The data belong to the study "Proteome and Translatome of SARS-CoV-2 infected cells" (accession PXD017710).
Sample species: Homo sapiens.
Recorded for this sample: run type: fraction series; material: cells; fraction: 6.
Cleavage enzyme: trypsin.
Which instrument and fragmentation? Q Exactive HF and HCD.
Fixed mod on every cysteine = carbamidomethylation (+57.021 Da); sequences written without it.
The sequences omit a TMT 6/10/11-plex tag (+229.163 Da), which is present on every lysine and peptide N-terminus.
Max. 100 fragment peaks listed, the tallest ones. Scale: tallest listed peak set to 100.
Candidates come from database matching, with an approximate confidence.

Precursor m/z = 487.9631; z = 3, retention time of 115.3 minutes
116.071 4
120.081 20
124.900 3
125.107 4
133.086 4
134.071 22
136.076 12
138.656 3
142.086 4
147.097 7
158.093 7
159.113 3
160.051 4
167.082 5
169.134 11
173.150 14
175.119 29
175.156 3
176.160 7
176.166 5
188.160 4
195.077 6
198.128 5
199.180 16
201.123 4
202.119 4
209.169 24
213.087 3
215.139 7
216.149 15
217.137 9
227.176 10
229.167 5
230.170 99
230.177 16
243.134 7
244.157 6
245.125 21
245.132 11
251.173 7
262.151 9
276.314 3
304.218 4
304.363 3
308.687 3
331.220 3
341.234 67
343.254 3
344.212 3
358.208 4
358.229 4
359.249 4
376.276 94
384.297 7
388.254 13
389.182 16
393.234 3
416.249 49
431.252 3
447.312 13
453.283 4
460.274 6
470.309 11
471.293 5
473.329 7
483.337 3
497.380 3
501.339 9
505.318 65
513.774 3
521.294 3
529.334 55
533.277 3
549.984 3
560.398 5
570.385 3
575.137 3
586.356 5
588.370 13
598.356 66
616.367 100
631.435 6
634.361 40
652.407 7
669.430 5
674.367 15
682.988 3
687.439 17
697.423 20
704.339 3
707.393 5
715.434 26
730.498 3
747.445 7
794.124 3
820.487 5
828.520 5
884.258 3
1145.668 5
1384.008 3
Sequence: WLSVLEEK 99%
Modified residues: only the fixed ones; Formula: C63[13C]8H114N12[15N]2O18; Error: +2.1 ppm; Intensity explained: 54%; Backbone bonds with an ion: 7 of 7; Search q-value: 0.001; From protein: Acetoacetyl-CoA synthetase (AACS, Q86V21); Location: 384-391; Species: Homo sapiens; Neutral mass: 1460.867 Da; Residues whose order the peaks leave open: none
Annotation: 201.12 (int(LS)), 215.14 (int(LE-CO)), 230.17 (intact tag), 243.13 (int(LE)), 244.16 (y2-H2O++), 359.25 (y1-NH3+), 376.28 (y1+), 388.25 (a1+), 416.25 (b1+), 501.34 (a2+), 505.32 (y2+), 529.33 (b2+), 588.37 (a3+), 598.36 (b3-H2O+), 616.37 (b3+), 634.36 (y3+), 687.44 (a4+), 697.42 (b4-H2O+), 715.43 (b4+), 747.45 (y4+), 828.52 (b5+)